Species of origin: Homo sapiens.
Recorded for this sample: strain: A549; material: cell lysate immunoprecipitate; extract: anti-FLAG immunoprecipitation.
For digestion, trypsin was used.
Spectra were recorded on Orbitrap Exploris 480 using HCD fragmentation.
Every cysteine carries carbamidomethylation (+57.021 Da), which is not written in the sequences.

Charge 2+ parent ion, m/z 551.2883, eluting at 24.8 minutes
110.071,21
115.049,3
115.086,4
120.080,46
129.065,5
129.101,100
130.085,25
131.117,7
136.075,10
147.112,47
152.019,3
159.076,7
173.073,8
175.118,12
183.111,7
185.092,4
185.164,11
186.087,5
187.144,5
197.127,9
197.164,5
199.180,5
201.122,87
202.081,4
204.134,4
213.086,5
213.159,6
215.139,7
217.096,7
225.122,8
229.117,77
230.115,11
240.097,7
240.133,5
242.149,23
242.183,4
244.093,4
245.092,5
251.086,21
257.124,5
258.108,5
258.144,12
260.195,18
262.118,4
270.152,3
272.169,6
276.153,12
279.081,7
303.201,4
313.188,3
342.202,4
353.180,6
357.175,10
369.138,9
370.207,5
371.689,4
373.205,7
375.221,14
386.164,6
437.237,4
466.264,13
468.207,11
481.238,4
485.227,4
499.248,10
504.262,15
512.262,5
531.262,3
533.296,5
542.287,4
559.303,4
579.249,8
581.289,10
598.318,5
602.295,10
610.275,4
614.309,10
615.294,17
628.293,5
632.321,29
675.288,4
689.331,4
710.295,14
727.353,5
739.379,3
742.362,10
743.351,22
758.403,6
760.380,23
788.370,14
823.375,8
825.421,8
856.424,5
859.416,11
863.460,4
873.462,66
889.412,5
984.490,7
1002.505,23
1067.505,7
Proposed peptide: VELQQEVEK [99%]
Formula: C47H80N12O18
Cleavages seen: 8 of 8
Taxon: Homo sapiens
Peak labels: y1-H2O at 129.101, y1-NH3 at 130.085, y1 at 147.112, a2 at 201.122, b2 at 229.117, internal QE-H2O at 240.097, internal LQ at 242.149, internal QQ at 257.124, internal QE at 258.108, y2-H2O at 258.144, y2 at 276.153, b3 at 342.202, internal QEV at 357.175, internal LQQ at 370.207, y6-H2O++ at 371.689, y3 at 375.221, internal QQE at 386.164, y7++ at 437.237, internal ELQQ at 499.248, y4 at 504.262, precursor-H2O++ at 542.287, b5-NH3 at 581.289, b5 at 598.318, y5-H2O at 614.309, y5-NH3 at 615.294, y5 at 632.321, b6 at 727.353, y6-H2O at 742.362, y6-NH3 at 743.351, y6 at 760.380, y7 at 873.462, y8-H2O at 984.490, y8 at 1002.505